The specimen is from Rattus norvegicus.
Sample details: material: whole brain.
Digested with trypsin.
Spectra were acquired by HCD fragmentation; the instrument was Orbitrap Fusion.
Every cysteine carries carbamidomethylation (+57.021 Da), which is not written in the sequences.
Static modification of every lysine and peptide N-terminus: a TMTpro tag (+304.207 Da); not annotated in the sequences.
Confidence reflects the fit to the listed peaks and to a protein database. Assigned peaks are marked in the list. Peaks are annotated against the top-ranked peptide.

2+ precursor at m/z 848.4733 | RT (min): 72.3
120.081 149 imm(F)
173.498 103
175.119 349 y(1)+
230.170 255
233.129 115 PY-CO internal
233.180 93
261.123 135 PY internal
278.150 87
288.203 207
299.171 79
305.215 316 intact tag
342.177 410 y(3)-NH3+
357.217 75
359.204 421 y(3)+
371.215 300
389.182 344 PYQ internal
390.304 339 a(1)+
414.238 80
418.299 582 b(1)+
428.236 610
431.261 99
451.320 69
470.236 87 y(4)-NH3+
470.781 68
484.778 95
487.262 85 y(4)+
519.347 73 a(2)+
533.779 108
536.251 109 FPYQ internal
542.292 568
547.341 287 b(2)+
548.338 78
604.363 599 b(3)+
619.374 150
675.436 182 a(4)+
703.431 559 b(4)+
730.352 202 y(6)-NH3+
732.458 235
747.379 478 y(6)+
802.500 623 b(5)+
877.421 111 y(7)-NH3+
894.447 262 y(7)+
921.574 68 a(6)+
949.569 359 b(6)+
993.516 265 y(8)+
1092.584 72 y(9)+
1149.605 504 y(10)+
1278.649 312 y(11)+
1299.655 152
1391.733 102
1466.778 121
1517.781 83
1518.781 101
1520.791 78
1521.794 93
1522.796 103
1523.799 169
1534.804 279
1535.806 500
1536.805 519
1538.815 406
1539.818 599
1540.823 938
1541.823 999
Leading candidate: LEGVVFPYQPSR (confidence 99%)
Mass error: +0.2 ppm
Bonds covered: 9 of 11
Species: Rattus norvegicus
Measured neutral mass: 1694.932 Da
Residues whose order the peaks leave open: P7-Y8, P10-S11